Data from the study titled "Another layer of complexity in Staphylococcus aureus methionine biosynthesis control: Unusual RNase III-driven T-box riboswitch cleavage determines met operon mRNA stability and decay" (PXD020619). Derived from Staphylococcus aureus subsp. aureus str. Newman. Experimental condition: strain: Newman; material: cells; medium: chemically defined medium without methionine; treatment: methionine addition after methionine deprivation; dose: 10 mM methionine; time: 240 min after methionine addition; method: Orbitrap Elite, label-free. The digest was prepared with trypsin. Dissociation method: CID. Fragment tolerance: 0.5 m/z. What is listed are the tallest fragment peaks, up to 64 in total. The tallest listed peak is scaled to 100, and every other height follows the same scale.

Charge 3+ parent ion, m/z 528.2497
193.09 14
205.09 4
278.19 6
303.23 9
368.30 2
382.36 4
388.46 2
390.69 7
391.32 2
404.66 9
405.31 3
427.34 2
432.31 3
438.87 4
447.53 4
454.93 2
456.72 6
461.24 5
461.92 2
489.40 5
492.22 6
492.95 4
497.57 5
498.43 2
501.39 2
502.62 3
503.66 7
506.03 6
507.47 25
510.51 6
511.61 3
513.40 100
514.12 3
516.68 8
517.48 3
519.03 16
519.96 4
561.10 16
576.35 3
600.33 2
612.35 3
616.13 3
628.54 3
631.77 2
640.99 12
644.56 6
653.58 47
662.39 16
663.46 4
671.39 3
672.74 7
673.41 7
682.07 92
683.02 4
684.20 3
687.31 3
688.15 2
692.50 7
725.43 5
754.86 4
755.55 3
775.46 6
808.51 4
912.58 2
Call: (+57.02)-YGGQHAHLTEEQR, medium, 70%
Measured neutral mass: 1581.727 Da
What each peak is:
682.07,y12++
653.58,y11++
662.39,y5
561.10,y9++
193.09,a1
640.99,b11++
404.66,b7++
303.23,y2
775.46,y6
278.19,b2
461.24,b8++
808.51,b7
663.46,y5 isotope
576.35,b10++
432.31,y3
671.39,b6
600.33,b5
912.58,y7